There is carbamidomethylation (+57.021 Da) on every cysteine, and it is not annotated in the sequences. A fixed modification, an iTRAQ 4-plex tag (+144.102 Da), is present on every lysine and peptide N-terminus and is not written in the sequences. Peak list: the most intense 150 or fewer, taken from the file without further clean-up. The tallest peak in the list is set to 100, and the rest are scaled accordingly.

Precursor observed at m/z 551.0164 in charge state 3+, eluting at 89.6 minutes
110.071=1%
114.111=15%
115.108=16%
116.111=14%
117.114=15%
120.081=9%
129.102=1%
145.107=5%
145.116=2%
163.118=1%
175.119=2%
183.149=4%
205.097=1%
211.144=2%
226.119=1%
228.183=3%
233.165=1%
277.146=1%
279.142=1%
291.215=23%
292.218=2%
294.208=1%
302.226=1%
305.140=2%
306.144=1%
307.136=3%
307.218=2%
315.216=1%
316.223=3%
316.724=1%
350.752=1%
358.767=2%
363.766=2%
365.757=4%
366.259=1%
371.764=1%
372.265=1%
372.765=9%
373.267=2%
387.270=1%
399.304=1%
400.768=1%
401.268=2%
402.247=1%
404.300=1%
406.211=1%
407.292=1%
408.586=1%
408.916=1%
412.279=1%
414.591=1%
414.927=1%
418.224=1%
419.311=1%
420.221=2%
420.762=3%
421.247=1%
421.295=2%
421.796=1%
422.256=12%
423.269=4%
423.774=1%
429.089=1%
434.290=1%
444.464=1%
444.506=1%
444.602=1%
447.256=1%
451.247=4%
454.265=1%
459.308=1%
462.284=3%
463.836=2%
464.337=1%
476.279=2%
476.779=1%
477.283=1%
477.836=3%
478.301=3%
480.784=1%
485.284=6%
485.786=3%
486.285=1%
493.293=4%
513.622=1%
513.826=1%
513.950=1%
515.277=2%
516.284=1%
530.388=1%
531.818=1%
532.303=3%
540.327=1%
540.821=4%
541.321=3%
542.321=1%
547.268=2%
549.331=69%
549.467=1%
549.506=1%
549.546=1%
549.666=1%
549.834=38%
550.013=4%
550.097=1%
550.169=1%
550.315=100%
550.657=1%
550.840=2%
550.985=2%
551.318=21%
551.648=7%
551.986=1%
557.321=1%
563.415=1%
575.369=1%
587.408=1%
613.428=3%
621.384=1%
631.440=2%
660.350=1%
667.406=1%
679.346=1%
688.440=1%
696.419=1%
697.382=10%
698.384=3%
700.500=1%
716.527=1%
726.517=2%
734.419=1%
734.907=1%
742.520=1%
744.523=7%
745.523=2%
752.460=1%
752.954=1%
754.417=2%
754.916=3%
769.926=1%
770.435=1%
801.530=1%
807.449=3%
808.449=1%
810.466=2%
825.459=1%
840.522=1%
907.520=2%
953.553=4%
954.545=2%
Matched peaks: 291.215 (y1) | 115.108 (reporter) | 114.111 (reporter) | 117.114 (reporter) | 116.111 (reporter) | 422.256 (y2) | 697.382 (y5) | 372.765 (b4^2) | 120.081 (F immonium) | 744.523 (b4) | 493.293 (y3) | 613.428 (b3-18) | 477.836 (b6^2) | 698.384 (y5 iso1) | 532.303 (y4-18) | 316.223 (b3^2) | 307.218 (b3-18^2) | 421.295 (b5^2) | 373.267 (b4^2 iso1) | 745.523 (b4 iso1) | 810.466 (y6) | 292.218 (y1 iso1) | 726.517 (b4-18) | 631.440 (b3) | 907.520 (y7) | 716.527 (a4) | 454.265 (y7^2) | 530.388 (b2) | 316.724 (b3^2 iso1) | 421.796 (b5^2 iso1)
Putative peptide: KLTLPLFGAMK
P(correct): 0.99
Modifications: only the fixed ones
Formula: C70[13C]9H135N16[15N]3O16S
Theoretical neutral mass: 1650.0268 Da
Error: +0.4 ppm
Bonds covered: 8 of 10
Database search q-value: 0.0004
Source protein: Kanadaptin (SLC4A1AP, Q9BWU0)
Location: 548-558
Species: Homo sapiens
Observed mass: 1650.027 Da
Stretches of unproven order: K1-L2, F7-G8

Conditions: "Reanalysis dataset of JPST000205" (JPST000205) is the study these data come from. The material is from Homo sapiens. Experimental condition: strain: HCT116; material: cells; health: colorectal cancer; itraq mix: metastatic clone (116, 117) vs non-metastatic parent clone (114, 115). Proteins were subjected to digestion with trypsin. Instrument used: LTQ Orbitrap Velos.